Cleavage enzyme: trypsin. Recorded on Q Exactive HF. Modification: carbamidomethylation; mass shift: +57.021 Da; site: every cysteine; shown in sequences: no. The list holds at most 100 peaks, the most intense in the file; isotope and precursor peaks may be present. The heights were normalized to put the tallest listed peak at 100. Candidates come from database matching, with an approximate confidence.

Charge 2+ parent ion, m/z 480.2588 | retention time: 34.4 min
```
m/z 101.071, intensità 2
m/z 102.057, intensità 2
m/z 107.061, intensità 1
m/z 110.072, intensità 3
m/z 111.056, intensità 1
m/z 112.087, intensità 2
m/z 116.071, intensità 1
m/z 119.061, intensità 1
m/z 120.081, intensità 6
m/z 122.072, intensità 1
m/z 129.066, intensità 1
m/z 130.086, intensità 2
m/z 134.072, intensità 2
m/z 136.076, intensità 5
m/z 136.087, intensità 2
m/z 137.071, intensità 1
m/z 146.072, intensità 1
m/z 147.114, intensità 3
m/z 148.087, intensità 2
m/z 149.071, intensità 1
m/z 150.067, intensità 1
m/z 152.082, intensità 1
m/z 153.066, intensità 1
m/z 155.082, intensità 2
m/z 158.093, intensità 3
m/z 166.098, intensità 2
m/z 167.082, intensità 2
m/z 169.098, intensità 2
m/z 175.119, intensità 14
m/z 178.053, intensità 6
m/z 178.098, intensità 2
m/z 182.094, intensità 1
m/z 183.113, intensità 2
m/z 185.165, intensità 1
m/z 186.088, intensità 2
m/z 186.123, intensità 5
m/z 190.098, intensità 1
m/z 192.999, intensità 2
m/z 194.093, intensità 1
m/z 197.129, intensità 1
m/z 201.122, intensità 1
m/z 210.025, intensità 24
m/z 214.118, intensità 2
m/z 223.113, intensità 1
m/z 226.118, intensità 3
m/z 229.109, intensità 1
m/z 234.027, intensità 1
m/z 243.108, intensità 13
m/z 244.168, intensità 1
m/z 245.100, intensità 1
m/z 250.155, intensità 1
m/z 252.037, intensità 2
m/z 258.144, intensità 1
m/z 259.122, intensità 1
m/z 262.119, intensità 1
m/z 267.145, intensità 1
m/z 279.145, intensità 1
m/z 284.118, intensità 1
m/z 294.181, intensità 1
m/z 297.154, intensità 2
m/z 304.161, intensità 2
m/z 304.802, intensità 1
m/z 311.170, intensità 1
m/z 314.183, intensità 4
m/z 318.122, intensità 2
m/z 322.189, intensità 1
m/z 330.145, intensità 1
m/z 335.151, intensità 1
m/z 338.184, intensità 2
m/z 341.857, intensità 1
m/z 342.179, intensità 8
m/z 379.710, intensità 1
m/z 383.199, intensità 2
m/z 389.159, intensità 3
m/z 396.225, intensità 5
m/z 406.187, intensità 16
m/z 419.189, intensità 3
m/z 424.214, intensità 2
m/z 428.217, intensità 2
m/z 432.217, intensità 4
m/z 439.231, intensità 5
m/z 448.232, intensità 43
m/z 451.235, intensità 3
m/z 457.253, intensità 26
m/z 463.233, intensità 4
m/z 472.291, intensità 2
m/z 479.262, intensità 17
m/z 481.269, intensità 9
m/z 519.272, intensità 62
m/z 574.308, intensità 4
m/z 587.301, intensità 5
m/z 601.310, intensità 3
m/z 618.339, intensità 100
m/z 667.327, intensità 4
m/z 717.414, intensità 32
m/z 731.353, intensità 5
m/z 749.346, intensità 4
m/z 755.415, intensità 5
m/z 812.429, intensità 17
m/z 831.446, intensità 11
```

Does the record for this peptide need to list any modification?
None.

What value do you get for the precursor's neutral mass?
Neutral mass: 958.503 Da; formula: (m/z − 1.00728) × 2.

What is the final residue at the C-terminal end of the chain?
Arginine, i.e. R.

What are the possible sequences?
1) GANVVLACR | confident, 99%

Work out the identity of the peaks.
| m/z | ion |
|---|---|
| 618.339 | y5 |
| 519.272 | y4 |
| 717.414 | y6 |
| 406.187 | y3 |
| 175.119 | y1 |
| 243.108 | b3 |
| 831.446 | y7 |
| 342.179 | b4 |
| 186.123 | int(NV-CO) |
| 314.183 | a4 |
| 601.310 | y5-NH3 |
| 389.159 | y3-NH3 |
| 158.093 | y1-NH3 |
| 214.118 | int(NV) |
| 424.214 | b5-NH3 |
| 318.122 | y2-NH3 |
| 186.088 | int(AN) |
| 112.087 | immonium R-NH3 |
| 101.071 | a2 |
| 335.151 | y2 |
| 111.056 | b2-H2O |
| 129.066 | b2 |

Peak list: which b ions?
b2, b3 and b4.

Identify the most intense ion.
The m/z 618.339 peak is y5, meaning the last 5 residues (VLACR), charge 1+.

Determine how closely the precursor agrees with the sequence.
The deviation from the calculated m/z of 480.2582 is +1.3 ppm.